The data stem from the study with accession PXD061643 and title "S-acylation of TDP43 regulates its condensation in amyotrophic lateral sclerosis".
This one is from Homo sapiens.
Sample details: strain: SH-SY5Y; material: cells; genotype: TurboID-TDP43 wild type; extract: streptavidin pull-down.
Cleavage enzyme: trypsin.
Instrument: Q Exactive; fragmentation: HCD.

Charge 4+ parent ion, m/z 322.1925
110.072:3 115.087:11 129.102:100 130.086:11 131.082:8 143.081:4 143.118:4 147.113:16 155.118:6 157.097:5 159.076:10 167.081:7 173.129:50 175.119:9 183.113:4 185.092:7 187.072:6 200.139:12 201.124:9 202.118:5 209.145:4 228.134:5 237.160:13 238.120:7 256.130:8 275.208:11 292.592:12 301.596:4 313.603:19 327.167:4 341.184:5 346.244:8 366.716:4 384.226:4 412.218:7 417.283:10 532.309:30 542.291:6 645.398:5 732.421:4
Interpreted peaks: 129.102 -> y1-H2O | 130.086 -> y1-NH3 | 147.113 -> y1 | 209.145 -> y4++ | 238.120 -> int(PSA-H2O) | 256.130 -> int(PSA) | 275.208 -> y2 | 327.167 -> int(PSAA) | 346.244 -> y3 | 366.716 -> y7++ | 384.226 -> int(KPSA) | 417.283 -> y4 | 532.309 -> y5 | 645.398 -> y6 | 732.421 -> y7
Top candidate: VKPSAASIDAAKK
Chance of being right: 99%
Other candidates: none found
Elemental formula: C56H100N16O18
Precursor mass error: +0.6 ppm
Explained intensity: 49%
Bond coverage: 7 of 12
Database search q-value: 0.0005
Organism: Streptomyces avidinii
Residues whose order the peaks leave open: V1-A6